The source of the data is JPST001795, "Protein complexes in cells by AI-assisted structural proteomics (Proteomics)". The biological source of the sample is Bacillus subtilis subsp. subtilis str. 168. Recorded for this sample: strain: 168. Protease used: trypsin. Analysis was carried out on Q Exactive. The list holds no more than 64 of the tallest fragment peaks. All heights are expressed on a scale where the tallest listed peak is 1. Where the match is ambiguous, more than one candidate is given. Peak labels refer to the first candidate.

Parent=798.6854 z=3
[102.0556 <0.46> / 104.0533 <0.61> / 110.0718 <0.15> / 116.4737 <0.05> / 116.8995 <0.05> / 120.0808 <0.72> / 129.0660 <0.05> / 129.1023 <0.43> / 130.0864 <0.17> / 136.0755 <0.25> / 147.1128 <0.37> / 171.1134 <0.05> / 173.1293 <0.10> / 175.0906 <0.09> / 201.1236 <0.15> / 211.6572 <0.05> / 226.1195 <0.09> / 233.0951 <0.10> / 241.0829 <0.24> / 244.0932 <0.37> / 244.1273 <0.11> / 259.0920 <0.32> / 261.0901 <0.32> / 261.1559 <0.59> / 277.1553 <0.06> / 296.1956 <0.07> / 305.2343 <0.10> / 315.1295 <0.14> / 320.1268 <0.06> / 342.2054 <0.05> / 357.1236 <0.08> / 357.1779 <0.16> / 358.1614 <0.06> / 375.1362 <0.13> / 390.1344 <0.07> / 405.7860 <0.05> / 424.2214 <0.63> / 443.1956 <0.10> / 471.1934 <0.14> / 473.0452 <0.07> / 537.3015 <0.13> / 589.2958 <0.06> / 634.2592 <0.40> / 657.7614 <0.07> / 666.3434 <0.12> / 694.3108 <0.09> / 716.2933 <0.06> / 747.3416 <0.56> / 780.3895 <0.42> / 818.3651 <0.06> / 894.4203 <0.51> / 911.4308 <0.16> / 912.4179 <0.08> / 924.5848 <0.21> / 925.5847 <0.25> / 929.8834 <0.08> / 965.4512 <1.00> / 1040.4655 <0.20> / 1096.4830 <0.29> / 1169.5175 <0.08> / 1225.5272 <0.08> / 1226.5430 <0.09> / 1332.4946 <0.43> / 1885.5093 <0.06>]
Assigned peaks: 965.4512 is b8 | 120.0808 is immonium F | 424.2214 is y3 | 104.0533 is immonium M | 261.1559 is y2 | 747.3416 is b6 | 894.4203 is b7 | 102.0556 is immonium E | 129.1023 is y1-H2O | 780.3895 is y6 | 634.2592 is b5 | 244.0932 is internal-NE | 147.1128 is y1 | 259.0920 is internal-EE | 261.0901 is internal-ME | 1096.4830 is b9 | 136.0755 is immonium Y | 241.0829 is internal-EE-H2O | 1040.4655 is y8 | 130.0864 is y1-NH3 | 911.4308 is y7 | 357.1779 is internal-NEI | 110.0718 is immonium H | 471.1934 is b4 | 537.3015 is y4 | 666.3434 is y5 | 244.1273 is y2-NH3 | 233.0951 is internal-ME-CO | 1169.5175 is y9 | 1225.5272 is b10 | 390.1344 is internal-MEE | 277.1553 is internal-YL
Likeliest peptide: DAFHYLFAMEEEMNEIYNK, 99%
Modifications: none; Mass error: -0.0 ppm; Bond coverage: 15 of 18; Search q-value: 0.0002; From protein: Uncharacterized ABC transporter ATP-binding protein YfmM (yfmM, O34512); Neutral mass: 2393.034 Da; Order taken from the database: D1-H4